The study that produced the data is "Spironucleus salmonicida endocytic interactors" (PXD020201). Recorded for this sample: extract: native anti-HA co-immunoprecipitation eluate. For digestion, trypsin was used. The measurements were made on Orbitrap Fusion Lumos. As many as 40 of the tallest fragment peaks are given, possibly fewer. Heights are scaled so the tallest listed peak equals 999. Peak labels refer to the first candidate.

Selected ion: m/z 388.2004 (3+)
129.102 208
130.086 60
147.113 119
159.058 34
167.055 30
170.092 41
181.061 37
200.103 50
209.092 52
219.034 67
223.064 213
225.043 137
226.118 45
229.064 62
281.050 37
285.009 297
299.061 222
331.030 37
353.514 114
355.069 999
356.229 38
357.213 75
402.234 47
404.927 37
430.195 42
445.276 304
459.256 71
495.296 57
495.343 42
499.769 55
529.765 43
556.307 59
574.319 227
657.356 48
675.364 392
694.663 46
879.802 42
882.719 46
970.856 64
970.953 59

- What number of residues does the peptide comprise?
  It has 10 residues.

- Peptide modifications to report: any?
  The answer is no.

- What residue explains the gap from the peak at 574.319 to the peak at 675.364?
  The observed gap, 101.045, agrees with the residue mass of threonine (T), 101.048.

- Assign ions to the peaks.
  - y1, 147.113
- y4, 445.276
- y5, 574.319
- y6, 675.364
- y7++, 402.234
- y8++, 459.256
- y1-H2O, 129.102
- y1-NH3, 130.086
- y3-H2O, 356.229
- y3-NH3, 357.213
- y5-H2O, 556.307
- y6-H2O, 657.356
- b2-NH3, 229.064
- int TEAQ, 430.195

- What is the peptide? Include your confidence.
  NMNKTEAQVK (very high)

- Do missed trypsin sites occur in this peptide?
  Missed after K4; count 1.

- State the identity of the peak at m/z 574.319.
  The identity of the m/z 574.319 peak is y5: the last 5 residues (EAQVK), charge 1+.